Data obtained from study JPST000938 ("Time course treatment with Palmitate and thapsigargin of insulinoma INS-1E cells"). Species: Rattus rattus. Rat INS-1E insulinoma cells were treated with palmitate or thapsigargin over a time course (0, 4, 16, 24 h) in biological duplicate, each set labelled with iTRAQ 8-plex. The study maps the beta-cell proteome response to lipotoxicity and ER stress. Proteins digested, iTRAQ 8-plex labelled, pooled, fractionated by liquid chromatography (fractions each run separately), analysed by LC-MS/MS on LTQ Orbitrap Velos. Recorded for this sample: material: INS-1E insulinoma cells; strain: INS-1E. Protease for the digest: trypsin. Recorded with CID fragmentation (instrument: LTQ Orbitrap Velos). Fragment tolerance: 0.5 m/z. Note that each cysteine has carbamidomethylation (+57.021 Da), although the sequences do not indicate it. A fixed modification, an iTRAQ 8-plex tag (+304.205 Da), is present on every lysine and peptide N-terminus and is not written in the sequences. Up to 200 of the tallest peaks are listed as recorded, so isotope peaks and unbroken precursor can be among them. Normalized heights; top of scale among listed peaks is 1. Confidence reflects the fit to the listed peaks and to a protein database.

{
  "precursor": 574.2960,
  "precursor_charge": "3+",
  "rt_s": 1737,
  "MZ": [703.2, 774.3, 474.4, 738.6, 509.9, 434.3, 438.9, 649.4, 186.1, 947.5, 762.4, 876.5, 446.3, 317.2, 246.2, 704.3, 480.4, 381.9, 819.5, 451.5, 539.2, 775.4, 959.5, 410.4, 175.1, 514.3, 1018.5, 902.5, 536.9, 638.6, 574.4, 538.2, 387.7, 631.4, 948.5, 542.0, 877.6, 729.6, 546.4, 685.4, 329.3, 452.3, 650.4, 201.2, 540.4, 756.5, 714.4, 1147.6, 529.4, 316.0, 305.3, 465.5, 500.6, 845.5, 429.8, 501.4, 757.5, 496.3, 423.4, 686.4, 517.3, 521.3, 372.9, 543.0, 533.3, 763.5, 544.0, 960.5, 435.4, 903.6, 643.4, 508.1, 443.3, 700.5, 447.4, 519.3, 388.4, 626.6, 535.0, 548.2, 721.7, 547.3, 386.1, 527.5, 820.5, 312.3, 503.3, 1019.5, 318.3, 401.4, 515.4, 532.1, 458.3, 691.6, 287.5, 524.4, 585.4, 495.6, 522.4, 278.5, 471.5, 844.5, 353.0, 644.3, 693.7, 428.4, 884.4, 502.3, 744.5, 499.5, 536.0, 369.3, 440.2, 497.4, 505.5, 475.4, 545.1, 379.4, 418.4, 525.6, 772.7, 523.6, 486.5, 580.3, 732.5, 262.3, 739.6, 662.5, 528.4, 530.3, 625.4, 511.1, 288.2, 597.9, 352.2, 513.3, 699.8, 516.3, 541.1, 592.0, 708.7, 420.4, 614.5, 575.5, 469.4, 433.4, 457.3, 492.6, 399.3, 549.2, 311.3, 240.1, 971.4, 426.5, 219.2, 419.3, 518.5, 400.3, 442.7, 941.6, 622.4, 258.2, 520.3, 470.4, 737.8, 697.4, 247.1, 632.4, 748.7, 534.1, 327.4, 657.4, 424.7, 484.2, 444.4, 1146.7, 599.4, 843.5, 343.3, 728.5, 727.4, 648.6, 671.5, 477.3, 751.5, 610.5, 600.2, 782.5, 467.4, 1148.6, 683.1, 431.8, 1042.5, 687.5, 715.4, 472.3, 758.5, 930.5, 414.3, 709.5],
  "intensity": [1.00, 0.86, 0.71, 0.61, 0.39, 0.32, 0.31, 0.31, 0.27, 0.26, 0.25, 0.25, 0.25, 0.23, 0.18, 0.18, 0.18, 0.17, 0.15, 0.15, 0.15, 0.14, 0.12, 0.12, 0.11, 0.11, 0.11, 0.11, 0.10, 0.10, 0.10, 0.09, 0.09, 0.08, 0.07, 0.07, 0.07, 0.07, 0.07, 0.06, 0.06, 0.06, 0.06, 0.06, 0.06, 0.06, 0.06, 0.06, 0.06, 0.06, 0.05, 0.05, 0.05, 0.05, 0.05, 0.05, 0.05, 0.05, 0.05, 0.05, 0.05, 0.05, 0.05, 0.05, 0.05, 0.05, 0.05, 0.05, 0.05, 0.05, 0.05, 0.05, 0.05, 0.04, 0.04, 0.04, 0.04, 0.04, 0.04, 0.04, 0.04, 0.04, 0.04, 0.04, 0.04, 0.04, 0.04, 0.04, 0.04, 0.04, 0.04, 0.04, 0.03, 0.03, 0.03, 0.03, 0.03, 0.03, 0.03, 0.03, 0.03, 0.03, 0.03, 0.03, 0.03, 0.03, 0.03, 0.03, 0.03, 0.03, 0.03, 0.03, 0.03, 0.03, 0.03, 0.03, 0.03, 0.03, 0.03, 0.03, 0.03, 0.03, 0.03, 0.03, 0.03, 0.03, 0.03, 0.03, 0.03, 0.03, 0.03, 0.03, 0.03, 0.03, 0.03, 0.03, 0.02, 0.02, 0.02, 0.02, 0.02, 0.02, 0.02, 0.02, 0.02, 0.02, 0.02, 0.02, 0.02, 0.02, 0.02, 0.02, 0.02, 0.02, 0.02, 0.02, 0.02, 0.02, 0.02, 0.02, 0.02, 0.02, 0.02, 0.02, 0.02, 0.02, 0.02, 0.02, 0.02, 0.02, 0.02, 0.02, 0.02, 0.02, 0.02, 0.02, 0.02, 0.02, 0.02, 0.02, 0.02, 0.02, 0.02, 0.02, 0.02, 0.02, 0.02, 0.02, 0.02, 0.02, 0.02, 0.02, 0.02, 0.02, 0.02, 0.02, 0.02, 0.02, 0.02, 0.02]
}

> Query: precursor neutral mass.
In daltons, 1719.866, from (m/z − 1.00728) × 3.

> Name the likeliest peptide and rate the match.
ESQLGGAAEQEAAR
Confidence: almost certain, 99%

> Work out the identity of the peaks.
  175.1 y1+
  246.2 y2+
  317.2 y3+
  381.9 b4++
  387.7 y7++
  410.4 b5++
  434.3 b1+
  435.4 b1+ isotope
  438.9 b6++
  446.3 y4+
  447.4 y4+ isotope
  451.5 y9++
  474.4 b7++
  480.4 y10++
  509.9 b8++
  521.3 b2+
  536.9 y11++
  638.6 b10++
  649.4 b3+
  650.4 b3+ isotope
  703.2 b11++ or y6+
  738.6 b12++
  762.4 b4+
  763.5 b4+ isotope
  774.3 y7+
  775.4 y7+ isotope
  819.5 b5+
  820.5 b5+ isotope
  845.5 y8+
  876.5 b6+
  877.6 b6+ isotope
  902.5 y9+
  903.6 y9+ isotope
  947.5 b7+
  948.5 b7+ isotope
  959.5 y10+
  960.5 y10+ isotope
  1018.5 b8+
  1019.5 b8+ isotope
  1147.6 b9+
  1148.6 b9+ isotope